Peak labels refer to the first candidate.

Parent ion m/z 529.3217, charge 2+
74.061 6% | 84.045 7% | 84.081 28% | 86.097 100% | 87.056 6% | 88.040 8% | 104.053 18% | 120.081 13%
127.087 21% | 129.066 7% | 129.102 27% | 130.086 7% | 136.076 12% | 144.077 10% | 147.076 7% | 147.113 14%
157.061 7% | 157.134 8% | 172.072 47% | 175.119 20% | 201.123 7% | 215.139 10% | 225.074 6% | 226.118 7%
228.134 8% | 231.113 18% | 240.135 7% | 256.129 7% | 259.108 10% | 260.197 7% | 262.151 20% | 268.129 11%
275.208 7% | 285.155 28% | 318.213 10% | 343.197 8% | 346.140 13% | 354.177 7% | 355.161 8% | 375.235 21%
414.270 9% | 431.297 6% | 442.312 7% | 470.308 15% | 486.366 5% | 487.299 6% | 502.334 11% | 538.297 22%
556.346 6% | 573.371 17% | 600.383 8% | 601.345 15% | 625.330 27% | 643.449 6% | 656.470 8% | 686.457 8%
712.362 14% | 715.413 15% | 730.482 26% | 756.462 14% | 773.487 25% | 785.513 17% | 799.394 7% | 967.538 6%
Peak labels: 147.113 [y_1 +K], 318.213 [y_2 +K(+43.01)], 431.297 [y_3 +L], 502.334 [y_4 +A], 573.371 [y_5 +A], 686.457 [y_6 +L], 773.487 [y_7 +S], 172.072 [b_2 +NG], 285.155 [b_3 +L], 129.102 [y_1-H2O], 130.086 [y_1-NH3], 414.270 [y_3-NH3], 556.346 [y_5-NH3], 756.462 [y_7-NH3], 268.129 [b_3-NH3], 354.177 [b_4-H2O], 355.161 [b_4-NH3], 538.297 [b_6-H2O], 87.056 [a_1], 144.077 [a_2], 201.123 [int(LS)], 343.197 [int(SLAA)], 84.081 [immonium K-NH3], 86.097 [immonium L/I]
Peptide candidates:
- NGLSLAALK(+43.01)K [90%]
Mass error: -0.3 ppm
Backbone bonds with an ion: 8 of 9
Observed mass: 1056.629 Da

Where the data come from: Origin (species): Homo sapiens. Conditions of this sample: strain: SH-SY5Y; material: cells; genotype: stably expressing Tau minigene; treatment: Tau minigene pre-mRNA probe pull-down; extract: RNA antisense purification after UV crosslinking. Digestion of the proteins employed trypsin. Spectra were acquired by HCD fragmentation; the instrument was Q Exactive HF.